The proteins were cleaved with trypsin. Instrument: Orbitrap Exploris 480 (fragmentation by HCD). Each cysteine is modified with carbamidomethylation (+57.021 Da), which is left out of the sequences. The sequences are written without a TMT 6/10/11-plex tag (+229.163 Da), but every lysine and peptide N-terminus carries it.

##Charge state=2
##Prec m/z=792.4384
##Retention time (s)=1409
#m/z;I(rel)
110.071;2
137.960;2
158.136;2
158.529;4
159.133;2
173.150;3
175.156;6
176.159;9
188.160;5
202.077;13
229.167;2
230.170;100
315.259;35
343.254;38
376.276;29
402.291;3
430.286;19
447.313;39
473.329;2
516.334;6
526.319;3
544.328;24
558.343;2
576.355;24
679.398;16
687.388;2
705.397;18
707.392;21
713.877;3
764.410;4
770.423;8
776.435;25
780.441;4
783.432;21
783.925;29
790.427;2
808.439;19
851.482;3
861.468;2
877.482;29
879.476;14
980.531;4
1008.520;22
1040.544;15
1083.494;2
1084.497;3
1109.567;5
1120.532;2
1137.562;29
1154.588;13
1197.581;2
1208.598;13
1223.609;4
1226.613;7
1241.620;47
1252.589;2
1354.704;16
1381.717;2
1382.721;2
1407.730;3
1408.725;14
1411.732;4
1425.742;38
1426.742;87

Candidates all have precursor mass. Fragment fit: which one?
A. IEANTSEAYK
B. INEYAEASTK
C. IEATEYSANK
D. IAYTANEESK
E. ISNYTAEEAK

E

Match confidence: very strong, 99%
Peak annotations: intact tag (230.170); a1 (315.259); b1 (343.254); y1 (376.276); a2 (402.291); b2 (430.286); y2 (447.313); a3 (516.334); b3-H2O (526.319); b3 (544.328); y3-H2O (558.343); y3 (576.355); a4 (679.398); y4-H2O (687.388); y4 (705.397); b4 (707.392); y5 (776.435); a5 (780.441); precursor-H2O++ (783.432); precursor-NH3++ (783.925); b5-H2O (790.427); b5 (808.439); a6 (851.482); b6-H2O (861.468); y6 (877.482); b6 (879.476); b7 (1008.520); y7 (1040.544); a8 (1109.567); b8-NH3 (1120.532); b8 (1137.562); y8 (1154.588); b9 (1208.598); y9-H2O (1223.609); y9 (1241.620)